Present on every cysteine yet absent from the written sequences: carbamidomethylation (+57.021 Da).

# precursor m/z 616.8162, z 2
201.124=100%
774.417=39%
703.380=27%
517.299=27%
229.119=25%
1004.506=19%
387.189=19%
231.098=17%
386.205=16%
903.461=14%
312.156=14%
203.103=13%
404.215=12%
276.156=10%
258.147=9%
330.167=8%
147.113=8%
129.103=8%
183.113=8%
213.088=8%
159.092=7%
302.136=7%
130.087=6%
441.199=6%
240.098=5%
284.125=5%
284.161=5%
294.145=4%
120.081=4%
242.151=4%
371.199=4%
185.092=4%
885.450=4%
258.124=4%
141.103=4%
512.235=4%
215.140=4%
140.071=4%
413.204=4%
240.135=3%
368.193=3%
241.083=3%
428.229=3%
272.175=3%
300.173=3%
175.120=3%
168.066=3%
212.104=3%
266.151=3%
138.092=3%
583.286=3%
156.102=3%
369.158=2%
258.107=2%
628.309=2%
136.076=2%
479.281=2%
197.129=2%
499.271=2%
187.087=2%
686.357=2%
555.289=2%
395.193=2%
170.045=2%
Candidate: DLTEAWLQEK
Match confidence: almost certain, 99%
Elemental formula: C55H85N13O19
Monoisotopic mass: 1231.6085 Da
Precursor mass error: +7.6 ppm
Protein match: Glia maturation factor gamma (GMFG, O60234)
Protein's organism: Homo sapiens
Precursor neutral mass: 1231.618 Da
Stretches of unproven order: D1-L2
Peak identities:
147.11 y(1)+
276.16 y(2)+
404.22 y(3)+
517.30 y(4)+
703.38 y(5)+
774.42 y(6)+
903.46 y(7)+
1004.51 y(8)+
229.12 b(2)+
330.17 b(3)+
129.10 y(1)-H2O+
130.09 y(1)-NH3+
258.15 y(2)-H2O+
386.21 y(3)-H2O+
387.19 y(3)-NH3+
686.36 y(5)-NH3+
885.45 y(7)-H2O+
312.16 b(3)-H2O+
441.20 b(4)-H2O+
512.24 b(5)-H2O+
201.12 a(2)+
197.13 internal LT-H2O
203.10 internal TE-CO
213.09 internal TE-H2O
215.14 internal LT
231.10 internal TE
242.15 internal LQ
258.12 internal AW
272.18 internal WL-CO
284.13 internal TEA-H2O
300.17 internal WL
302.14 internal TEA
428.23 internal WLQ
499.27 internal AWLQ
159.09 immonium W

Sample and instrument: Sample species: Homo sapiens. The technique used to fragment the peptides was HCD.